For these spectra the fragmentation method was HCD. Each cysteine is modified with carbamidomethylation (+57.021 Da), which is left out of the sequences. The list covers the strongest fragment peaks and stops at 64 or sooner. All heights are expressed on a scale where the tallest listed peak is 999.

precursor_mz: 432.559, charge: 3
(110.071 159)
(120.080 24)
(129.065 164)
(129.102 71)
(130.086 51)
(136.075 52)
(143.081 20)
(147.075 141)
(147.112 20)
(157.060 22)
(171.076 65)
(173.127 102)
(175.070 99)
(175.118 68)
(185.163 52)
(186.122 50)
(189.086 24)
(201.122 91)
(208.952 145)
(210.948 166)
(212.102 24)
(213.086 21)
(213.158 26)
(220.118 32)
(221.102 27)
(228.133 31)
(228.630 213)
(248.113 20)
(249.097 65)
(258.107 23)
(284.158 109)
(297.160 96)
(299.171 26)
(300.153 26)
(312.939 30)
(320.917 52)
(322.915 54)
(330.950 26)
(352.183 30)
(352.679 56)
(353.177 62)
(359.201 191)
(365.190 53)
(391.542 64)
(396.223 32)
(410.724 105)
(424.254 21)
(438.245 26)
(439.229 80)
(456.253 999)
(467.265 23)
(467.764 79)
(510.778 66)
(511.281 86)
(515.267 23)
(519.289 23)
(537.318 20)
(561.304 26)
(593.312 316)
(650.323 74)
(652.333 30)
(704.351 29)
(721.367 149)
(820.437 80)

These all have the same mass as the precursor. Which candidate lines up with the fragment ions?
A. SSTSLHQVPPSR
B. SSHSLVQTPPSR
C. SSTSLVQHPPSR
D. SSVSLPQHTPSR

Select C (SSTSLVQHPPSR).

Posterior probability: 0.99
Labelled peaks:
  175.118 y1 +R
  359.201 y3 +PS
  456.253 y4 +P
  228.630 y4^2+
  593.312 y5 +H
  297.160 y5^2+
  721.367 y6 +Q
  820.437 y7 +V
  410.724 y7^2+
  467.265 y8^2+ +L
  510.778 y9^2+ +S
  561.304 y10^2+ +T
  175.070 b2 +SS
  438.245 y4-H2O
  439.229 y4-NH3
  220.118 y4-NH3^2+
  352.183 y6-H2O^2+
  352.679 y6-NH3^2+
  157.060 b2-H2O
  258.107 b3-H2O
  147.075 a2
  171.076 int(ST-H2O)
  173.127 int(SL-CO)
  185.163 int(LV-CO)
  189.086 int(ST)
  201.122 int(SL)
  213.158 int(LV)
  228.133 int(VQ)
  365.190 int(VQH)
  110.071 imm. H